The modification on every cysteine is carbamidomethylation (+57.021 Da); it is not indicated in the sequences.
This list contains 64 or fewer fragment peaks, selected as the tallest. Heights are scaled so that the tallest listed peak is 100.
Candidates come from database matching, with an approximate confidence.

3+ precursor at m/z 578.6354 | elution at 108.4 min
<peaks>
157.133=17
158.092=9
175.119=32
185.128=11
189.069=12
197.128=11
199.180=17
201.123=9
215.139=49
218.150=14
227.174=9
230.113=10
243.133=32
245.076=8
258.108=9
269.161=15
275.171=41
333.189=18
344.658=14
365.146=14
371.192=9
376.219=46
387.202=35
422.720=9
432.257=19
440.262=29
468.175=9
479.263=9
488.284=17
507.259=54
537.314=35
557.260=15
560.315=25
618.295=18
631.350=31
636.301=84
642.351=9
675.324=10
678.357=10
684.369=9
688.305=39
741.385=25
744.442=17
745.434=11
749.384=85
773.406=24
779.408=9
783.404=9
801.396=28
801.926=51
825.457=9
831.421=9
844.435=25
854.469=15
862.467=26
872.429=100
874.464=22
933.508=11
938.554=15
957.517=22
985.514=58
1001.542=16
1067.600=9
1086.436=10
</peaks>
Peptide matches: {"MGLDRDIALLEMTGAK": "99%"}
Modifications: none; Chemical formula: C73H128N20O24S2; Explained intensity: 54%; Bond coverage: 11 of 15; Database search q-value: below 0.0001; Species: Ruegeria pomeroyi; Precursor neutral mass: 1732.884 Da
Ions assigned: 157.133 = int. IA-CO; 185.128 = int. IA; 189.069 = b2; 199.180 = int. LL-CO; 201.123 = y2-NH3; 218.150 = y2; 227.174 = int. LL; 230.113 = int. TGA; 275.171 = y3; 344.658 = b6++; 376.219 = y4; 507.259 = y5; 618.295 = y6-H2O; 636.301 = y6; 688.305 = b6; 749.384 = y7; 801.396 = b7; 801.926 = y15++; 844.435 = a8; 862.467 = y8; 872.429 = b8; 933.508 = y9; 957.517 = a9; 985.514 = b9
Further peaks fit a co-eluting peptide: LEQLNRLEALKQELAQVSAR (4+), giving 175.119 = y1; 243.133 = b2; 333.189 = y3; 371.192 = b3; 432.257 = y4; 560.315 = y5; 631.350 = y6; 1001.542 = y9

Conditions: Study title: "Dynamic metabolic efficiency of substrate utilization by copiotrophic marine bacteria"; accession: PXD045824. Species listed for the study: Alteromonas macleodii and Ruegeria pomeroyi DSS-3. Conditions of this sample: strain: DSS-3; material: cells; medium: acetate. Proteins were subjected to digestion with trypsin. Instrument: Orbitrap Fusion.